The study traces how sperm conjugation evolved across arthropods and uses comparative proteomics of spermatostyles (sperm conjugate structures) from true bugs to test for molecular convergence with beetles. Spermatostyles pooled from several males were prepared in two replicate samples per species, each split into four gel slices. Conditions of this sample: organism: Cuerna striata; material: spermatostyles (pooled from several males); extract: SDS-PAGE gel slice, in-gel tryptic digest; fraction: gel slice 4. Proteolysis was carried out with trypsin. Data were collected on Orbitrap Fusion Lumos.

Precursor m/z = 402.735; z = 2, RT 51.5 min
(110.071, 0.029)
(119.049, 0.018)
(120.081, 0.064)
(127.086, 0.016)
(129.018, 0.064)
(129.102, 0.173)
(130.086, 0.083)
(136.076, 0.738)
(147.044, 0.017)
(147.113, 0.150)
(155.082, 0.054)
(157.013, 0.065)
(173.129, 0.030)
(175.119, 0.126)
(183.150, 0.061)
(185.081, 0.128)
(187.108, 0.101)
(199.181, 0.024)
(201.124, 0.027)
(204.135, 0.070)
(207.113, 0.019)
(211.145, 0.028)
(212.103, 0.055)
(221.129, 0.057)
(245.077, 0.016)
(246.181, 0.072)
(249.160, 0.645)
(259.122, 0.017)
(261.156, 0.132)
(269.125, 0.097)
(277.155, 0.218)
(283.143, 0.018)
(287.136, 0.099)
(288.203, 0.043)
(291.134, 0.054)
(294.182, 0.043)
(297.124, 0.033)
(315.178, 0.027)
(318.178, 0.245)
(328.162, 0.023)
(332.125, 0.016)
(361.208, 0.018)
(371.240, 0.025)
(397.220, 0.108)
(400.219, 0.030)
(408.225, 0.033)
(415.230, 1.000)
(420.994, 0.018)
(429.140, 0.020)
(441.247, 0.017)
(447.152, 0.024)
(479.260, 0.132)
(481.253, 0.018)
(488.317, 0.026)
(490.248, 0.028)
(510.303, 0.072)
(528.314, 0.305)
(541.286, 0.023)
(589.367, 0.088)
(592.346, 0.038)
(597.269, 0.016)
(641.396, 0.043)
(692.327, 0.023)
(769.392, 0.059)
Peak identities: 127.086 internal PG-CO, 129.102 y1-H2O, 130.086 y1-NH3, 136.076 imm(Y), 147.113 y1, 155.082 internal PG, 183.150 internal LP-CO, 187.108 y2-NH3, 204.135 y2, 211.145 internal LP, 212.103 internal PGG, 249.160 a2, 261.156 y3, 269.125 internal PGGG, 277.155 b2, 318.178 y4, 415.230 y5, 528.314 y6, 641.396 y7
Call: YLLPGGGK
Probability: 99%
Mods: none | Elemental formula: C38H61N9O10 | From protein: Cobalamin adenosyltransferase-like domain-containing protein (g.24674, A0A1B6F9R1) | Order taken from the database: none